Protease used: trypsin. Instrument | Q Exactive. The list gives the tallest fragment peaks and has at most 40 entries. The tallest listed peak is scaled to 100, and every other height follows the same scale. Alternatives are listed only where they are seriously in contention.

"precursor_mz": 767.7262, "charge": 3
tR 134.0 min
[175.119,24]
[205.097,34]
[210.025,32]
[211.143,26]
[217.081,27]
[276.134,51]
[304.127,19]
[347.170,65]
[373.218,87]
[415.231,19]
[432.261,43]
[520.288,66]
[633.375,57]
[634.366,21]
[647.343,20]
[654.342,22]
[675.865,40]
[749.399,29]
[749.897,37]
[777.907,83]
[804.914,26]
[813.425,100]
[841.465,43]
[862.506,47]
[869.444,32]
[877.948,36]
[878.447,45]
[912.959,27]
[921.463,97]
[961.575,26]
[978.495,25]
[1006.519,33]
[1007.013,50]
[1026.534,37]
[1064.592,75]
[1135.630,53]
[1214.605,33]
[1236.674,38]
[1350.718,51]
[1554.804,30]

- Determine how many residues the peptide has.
  The peptide is 22 residues long.

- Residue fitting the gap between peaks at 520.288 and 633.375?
  The observed gap, 113.087, agrees with the residue mass of leucine or isoleucine (L/I), 113.084.

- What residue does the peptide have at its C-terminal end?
  R, arginine.

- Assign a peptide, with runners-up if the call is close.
  1. AAFGLSEAGFNTACVTKLFPTR - 99%

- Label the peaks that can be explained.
  y1 = 175.119, internal-FG = 205.097, internal-SE = 217.081, internal-AFG = 276.134, b4 = 347.170, y3 = 373.218, y4 = 520.288, y5 = 633.375, y12++ = 675.865, y13++ = 749.399, y13++ iso1 = 749.897, y14++ = 777.907, y15-NH3++ = 804.914, y15++ = 813.425, y7 = 862.506, y16++ = 877.948, y16++ iso1 = 878.447, y17-NH3++ = 912.959, y17++ = 921.463, y8 = 961.575, y19++ = 1006.519, y19++ iso1 = 1007.013, y9 = 1064.592, y10 = 1135.630, y11 = 1236.674, y12 = 1350.718, y14 = 1554.804

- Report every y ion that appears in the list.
  y1, y3, y4, y5, y7, y8, y9, y10, y11, y12, y13, y14, y15, y16, y17 and y19.